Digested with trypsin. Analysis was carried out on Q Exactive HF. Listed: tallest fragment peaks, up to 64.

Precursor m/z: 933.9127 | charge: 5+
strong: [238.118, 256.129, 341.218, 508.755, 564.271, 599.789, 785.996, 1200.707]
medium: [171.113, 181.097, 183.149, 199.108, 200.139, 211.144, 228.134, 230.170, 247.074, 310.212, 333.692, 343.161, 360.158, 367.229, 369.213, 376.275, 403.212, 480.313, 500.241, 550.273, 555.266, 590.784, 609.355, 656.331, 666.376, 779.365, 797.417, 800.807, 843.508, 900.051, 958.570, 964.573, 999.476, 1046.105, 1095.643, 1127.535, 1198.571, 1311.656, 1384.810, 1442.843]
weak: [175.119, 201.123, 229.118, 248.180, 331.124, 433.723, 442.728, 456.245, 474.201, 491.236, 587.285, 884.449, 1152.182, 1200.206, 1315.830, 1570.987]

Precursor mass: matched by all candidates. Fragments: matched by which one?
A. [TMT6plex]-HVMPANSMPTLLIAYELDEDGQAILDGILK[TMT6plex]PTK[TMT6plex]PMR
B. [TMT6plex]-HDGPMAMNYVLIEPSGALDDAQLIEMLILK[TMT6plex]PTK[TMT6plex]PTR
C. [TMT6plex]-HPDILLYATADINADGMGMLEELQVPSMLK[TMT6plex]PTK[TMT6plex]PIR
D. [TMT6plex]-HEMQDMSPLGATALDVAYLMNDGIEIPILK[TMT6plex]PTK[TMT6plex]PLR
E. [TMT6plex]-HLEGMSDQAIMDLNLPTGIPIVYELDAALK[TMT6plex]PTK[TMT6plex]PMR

E. Matches among the b and y ions: 5 for A, 2 for B, 3 for C, 3 for D and 32 for E.

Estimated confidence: confident
Assigned peaks: 171.113 -> GI internal, 175.119 -> y1, 181.097 -> PT-H2O internal, 183.149 -> LP-CO internal, 199.108 -> PT internal, 200.139 -> LN-CO internal, 201.123 -> DL-CO internal, 211.144 -> LP internal, 228.134 -> LN internal, 229.118 -> DL internal, 230.170 -> intact tag, 238.118 -> PTG-H2O internal, 247.074 -> MD internal, 256.129 -> PTG internal, 310.212 -> PIV internal, 331.124 -> SDQ internal, 333.692 -> b4++, 341.218 -> LNL internal, 343.161 -> DLN internal, 360.158 -> IMD internal, 367.229 -> b1, 369.213 -> LPTG internal, 403.212 -> y3, 433.723 -> b6-H2O++, 442.728 -> b6++, 456.245 -> DLNL internal, 474.201 -> MDLN internal, 480.313 -> b2, 491.236 -> b7-H2O++, 500.241 -> b7++, 555.266 -> b8-H2O++, 564.271 -> b8++, 590.784 -> b9-H2O++, 599.789 -> b9++, 609.355 -> b3, 656.331 -> b10++, 666.376 -> b4, 779.365 -> b12++, 785.996 -> y10++, 797.417 -> b5, 800.807 -> y17+++, 843.508 -> y11++, 884.449 -> b6, 900.051 -> y12++, 958.570 -> y6, 964.573 -> y13++, 999.476 -> b7, 1046.105 -> y14++, 1095.643 -> y15++, 1127.535 -> b8, 1152.182 -> y16++, 1198.571 -> b9, 1200.707 -> y17++, 1311.656 -> b10, 1315.830 -> y7, 1384.810 -> y21++, 1570.987 -> y10